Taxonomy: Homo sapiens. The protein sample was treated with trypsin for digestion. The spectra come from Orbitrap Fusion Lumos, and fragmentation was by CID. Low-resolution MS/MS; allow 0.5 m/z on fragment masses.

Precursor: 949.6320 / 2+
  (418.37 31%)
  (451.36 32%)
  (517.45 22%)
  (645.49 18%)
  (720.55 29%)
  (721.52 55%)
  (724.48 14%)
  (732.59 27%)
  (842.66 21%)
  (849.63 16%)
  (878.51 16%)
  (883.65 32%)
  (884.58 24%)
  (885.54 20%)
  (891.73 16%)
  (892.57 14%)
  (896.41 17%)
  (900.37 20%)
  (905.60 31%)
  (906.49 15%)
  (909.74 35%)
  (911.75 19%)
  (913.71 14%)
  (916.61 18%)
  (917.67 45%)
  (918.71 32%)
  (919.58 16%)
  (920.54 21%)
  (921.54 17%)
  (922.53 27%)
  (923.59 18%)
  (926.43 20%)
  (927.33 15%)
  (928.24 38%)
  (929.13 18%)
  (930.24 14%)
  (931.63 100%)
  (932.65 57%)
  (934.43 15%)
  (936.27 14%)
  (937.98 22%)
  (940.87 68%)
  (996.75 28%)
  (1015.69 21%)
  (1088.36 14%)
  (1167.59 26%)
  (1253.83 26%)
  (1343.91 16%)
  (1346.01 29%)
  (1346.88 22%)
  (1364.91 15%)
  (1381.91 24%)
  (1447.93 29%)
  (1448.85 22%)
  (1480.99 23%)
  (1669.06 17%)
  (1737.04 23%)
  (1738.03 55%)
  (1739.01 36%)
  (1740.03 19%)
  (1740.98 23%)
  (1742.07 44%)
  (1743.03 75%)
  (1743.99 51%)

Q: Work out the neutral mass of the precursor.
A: Neutral mass: 1897.249 Da; formula: (m/z − 1.00728) × 2.

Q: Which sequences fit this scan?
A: [TMTpro]-LVQGSILK[TMTpro]K[TMTpro]
P(correct): 99%

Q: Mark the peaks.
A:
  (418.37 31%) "b1"
  (451.36 32%) "y1"
  (517.45 22%) "b2"
  (645.49 18%) "b3"
  (720.55 29%) "?"
  (721.52 55%) "?"
  (724.48 14%) "b8(2+)"
  (732.59 27%) "?"
  (842.66 21%) "?"
  (849.63 16%) "?"
  (878.51 16%) "?"
  (883.65 32%) "y2"
  (884.58 24%) "?"
  (885.54 20%) "?"
  (891.73 16%) "?"
  (892.57 14%) "?"
  (896.41 17%) "?"
  (900.37 20%) "?"
  (905.60 31%) "?"
  (906.49 15%) "?"
  (909.74 35%) "?"
  (911.75 19%) "?"
  (913.71 14%) "?"
  (916.61 18%) "?"
  (917.67 45%) "?"
  (918.71 32%) "?"
  (919.58 16%) "?"
  (920.54 21%) "?"
  (921.54 17%) "?"
  (922.53 27%) "?"
  (923.59 18%) "?"
  (926.43 20%) "?"
  (927.33 15%) "?"
  (928.24 38%) "?"
  (929.13 18%) "?"
  (930.24 14%) "?"
  (931.63 100%) "?"
  (932.65 57%) "?"
  (934.43 15%) "?"
  (936.27 14%) "?"
  (937.98 22%) "?"
  (940.87 68%) "parent-H2O(2+)"
  (996.75 28%) "y3"
  (1015.69 21%) "b7"
  (1088.36 14%) "?"
  (1167.59 26%) "?"
  (1253.83 26%) "y6"
  (1343.91 16%) "?"
  (1346.01 29%) "?"
  (1346.88 22%) "?"
  (1364.91 15%) "y7-NH3"
  (1381.91 24%) "y7"
  (1447.93 29%) "b8"
  (1448.85 22%) "b8+i"
  (1480.99 23%) "y8"
  (1669.06 17%) "?"
  (1737.04 23%) "?"
  (1738.03 55%) "?"
  (1739.01 36%) "?"
  (1740.03 19%) "?"
  (1740.98 23%) "?"
  (1742.07 44%) "?"
  (1743.03 75%) "?"
  (1743.99 51%) "?"

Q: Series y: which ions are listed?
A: y1, y2, y3, y6, y7 and y8.

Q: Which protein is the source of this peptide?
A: Proliferating cell nuclear antigen (PCNA, P12004), residues 6 to 14.

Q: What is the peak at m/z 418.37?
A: The peak at m/z 418.37 is the ion b1, which here means the first residue (L), charge 1+.

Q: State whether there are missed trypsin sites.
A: 1 in total, after K8.